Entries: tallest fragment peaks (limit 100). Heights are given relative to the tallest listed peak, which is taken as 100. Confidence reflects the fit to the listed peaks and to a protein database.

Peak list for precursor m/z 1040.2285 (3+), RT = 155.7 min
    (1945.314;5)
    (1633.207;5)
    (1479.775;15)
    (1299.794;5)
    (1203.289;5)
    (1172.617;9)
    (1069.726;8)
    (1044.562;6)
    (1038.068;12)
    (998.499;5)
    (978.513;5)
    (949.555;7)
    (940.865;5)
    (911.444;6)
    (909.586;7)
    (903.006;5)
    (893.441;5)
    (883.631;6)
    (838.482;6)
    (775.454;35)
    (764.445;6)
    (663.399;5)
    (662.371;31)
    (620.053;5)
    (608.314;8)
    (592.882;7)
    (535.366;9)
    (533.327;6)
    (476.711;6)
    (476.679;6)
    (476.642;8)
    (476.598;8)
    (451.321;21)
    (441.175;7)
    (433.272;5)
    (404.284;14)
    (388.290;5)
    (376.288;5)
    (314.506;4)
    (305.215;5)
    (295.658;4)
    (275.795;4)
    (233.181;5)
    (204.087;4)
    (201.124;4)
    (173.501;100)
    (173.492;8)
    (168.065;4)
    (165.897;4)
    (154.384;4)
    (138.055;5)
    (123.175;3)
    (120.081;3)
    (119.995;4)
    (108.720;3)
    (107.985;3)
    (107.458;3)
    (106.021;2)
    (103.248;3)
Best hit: (tmtpro)-VEELPGDNGVEFTQDDSVK(tmtpro)K(tmtpro), firm
Chemical formula: C118[13C]21H223N27[15N]6O46 | Calculated mass: 3117.6652 Da | Precursor mass error: -0.5 ppm | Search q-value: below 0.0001 | Measured neutral mass: 3117.664 Da | Stretches of unproven order: P5-D7, N8-V10, F12-Q14, S17-V18
Peaks accounted for: immonium F at 120.081 | whole tag at 305.215 | a1 at 376.288 | b1 at 404.284 | int. PGDNG at 441.175 | y1 at 451.321 | b2 at 533.327 | y4++ at 535.366 | y5++ at 592.882 | b3 at 662.371 | b4 at 775.454 | y9++ at 838.482 | y2 at 883.631 | y10++ at 903.006 | y13++ at 1038.068 | b7 at 1044.562 | y4 at 1069.726 | y16++ at 1172.617 | y6 at 1299.794

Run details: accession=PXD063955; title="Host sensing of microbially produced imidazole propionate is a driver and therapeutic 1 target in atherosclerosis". Sample organism: Mus musculus. The sample was digested using trypsin. Instrument and fragmentation method: Orbitrap Fusion, HCD.